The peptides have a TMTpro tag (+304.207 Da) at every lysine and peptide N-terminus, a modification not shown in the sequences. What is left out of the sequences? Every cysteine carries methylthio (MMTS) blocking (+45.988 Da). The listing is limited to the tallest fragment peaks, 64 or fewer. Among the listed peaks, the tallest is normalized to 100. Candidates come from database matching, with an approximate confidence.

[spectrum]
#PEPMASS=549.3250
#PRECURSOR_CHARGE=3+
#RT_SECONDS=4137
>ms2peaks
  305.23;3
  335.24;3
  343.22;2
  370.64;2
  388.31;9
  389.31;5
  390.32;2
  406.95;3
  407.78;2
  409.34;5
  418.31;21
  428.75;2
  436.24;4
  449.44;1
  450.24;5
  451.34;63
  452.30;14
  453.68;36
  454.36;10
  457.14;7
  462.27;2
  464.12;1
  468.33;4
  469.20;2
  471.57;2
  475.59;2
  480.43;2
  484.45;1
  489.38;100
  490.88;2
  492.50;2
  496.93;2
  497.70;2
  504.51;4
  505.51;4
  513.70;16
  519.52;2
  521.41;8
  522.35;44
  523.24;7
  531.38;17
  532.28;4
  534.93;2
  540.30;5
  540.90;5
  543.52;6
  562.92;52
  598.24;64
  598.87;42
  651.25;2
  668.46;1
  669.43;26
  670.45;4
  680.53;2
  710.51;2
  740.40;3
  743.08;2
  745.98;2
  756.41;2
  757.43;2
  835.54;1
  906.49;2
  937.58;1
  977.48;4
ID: VQMTAAAFAK
ID confidence: 0.99
Molecular formula: C62[13C]14H126N14[15N]4O19S
Calculated mass: 1644.9518 Da
Bonds covered: 6 of 9
Observed mass: 1644.953 Da
Labelled peaks: [(489.38, "b7++"), (598.24, "b9++"), (451.34, "y1+"), (562.92, "b8++"), (522.35, "y2+"), (453.68, "b6++"), (669.43, "y3+"), (418.31, "b5++"), (452.30, "y1+ isotope"), (523.24, "y2+ isotope"), (670.45, "y3+ isotope"), (977.48, "b7+"), (740.40, "y4+"), (906.49, "b6+"), (492.50, "y7++")]

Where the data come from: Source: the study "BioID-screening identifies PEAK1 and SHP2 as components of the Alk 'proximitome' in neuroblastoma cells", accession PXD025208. The sample is from Homo sapiens. The sample: strain: neuroblastoma cell line expressing inducible ALK-BirA*; material: cells; extract: streptavidin pull-down of biotinylated proteins. Proteins were subjected to digestion with trypsin. The instrument in this experiment was Orbitrap Fusion Lumos; ions were fragmented by CID. The fragment scans are low resolution (about ±0.5 m/z).